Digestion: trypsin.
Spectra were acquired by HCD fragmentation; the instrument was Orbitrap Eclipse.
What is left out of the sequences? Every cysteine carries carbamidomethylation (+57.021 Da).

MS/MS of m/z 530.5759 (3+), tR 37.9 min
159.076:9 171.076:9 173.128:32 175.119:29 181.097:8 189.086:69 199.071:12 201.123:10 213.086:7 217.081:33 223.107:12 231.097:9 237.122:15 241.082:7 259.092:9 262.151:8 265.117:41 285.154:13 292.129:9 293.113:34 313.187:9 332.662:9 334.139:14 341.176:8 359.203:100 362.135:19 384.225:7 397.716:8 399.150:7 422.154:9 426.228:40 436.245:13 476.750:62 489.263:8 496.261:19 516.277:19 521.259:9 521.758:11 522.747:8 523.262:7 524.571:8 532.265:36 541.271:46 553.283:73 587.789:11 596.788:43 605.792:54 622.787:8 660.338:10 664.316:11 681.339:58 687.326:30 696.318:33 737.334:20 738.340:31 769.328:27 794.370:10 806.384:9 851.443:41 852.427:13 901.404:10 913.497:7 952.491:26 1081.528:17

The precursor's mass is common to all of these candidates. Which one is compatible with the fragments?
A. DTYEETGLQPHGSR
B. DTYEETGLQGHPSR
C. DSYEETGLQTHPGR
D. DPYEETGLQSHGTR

Answer: B (DTYEETGLQGHPSR). b and y ion matches: 15 for A, 17 for B, 1 for C and 2 for D.

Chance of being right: 99%
Peak identities: {"159.076": "internal TG", "175.119": "y1", "189.086": "a2", "199.071": "b2-H2O", "213.086": "internal ET-H2O", "217.081": "b2", "231.097": "internal ET", "237.122": "internal TY-CO", "241.082": "internal EE-H2O", "259.092": "internal EE", "262.151": "y2", "265.117": "internal TY", "293.113": "internal YE", "332.662": "y6-NH3 2+", "341.176": "y6 2+", "359.203": "y3", "362.135": "b3-H2O", "397.716": "y7 2+", "422.154": "internal YEE", "426.228": "y8 2+", "476.750": "y9 2+", "496.261": "y4", "524.571": "precursor-H2O 3+", "532.265": "y10-H2O 2+", "541.271": "y10 2+", "553.283": "y5", "596.788": "y11-H2O 2+", "605.792": "y11 2+", "664.316": "y6-NH3", "681.339": "y6", "687.326": "y12 2+", "851.443": "y8", "952.491": "y9", "1081.528": "y10"}